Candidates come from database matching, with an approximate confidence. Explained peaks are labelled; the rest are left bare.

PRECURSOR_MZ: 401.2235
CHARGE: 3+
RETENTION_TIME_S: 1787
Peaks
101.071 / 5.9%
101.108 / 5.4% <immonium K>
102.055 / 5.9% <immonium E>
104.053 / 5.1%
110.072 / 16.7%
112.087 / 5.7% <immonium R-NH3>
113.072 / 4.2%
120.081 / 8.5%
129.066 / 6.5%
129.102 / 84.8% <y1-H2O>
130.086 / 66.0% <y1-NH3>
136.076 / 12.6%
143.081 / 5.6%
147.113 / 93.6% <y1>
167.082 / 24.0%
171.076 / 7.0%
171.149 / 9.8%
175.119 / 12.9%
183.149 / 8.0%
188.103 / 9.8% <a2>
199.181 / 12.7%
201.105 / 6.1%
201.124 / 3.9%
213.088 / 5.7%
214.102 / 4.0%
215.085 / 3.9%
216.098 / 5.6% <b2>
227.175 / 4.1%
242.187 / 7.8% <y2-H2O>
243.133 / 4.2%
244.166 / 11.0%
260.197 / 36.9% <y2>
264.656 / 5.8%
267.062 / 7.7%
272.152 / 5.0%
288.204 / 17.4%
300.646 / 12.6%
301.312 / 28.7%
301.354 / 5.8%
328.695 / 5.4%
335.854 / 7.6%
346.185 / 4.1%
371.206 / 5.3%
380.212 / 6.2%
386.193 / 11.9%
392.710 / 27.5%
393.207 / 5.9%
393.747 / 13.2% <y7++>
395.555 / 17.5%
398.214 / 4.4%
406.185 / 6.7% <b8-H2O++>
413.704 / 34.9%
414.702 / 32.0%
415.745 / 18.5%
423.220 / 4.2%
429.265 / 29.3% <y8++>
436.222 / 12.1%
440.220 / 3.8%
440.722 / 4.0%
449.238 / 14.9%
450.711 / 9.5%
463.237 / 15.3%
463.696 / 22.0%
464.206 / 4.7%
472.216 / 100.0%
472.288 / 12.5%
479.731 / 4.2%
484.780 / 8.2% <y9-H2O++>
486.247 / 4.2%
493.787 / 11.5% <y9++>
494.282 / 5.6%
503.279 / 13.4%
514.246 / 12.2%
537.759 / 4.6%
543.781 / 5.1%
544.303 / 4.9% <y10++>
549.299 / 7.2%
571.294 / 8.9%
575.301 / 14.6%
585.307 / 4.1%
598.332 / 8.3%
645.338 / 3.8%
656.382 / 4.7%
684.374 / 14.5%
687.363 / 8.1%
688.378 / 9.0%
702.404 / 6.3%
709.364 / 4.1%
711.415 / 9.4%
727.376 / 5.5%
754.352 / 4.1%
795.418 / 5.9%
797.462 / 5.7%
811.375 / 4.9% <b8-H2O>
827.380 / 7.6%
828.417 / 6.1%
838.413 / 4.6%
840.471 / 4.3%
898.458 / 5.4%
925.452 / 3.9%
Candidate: NTEAARDAILK (confident, 99%)
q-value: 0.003
Species: Mus musculus
Residues the ladder does not order: A5-I9

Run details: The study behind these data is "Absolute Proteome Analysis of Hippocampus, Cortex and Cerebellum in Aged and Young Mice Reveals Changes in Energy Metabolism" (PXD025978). The sample under study is from Mus musculus. Brain regions lysed in SDS; MED FASP digestion with LysC then trypsin without cysteine alkylation; LC-MS/MS on Q Exactive HF; MaxQuant analysis with total protein approach quantification. Sample details: strain: C57BL/10J; extract: SDS lysate, MED FASP LysC and trypsin digest. Enzymatic digestion was performed using trypsin. Spectra from Q Exactive HF, fragmentation method HCD.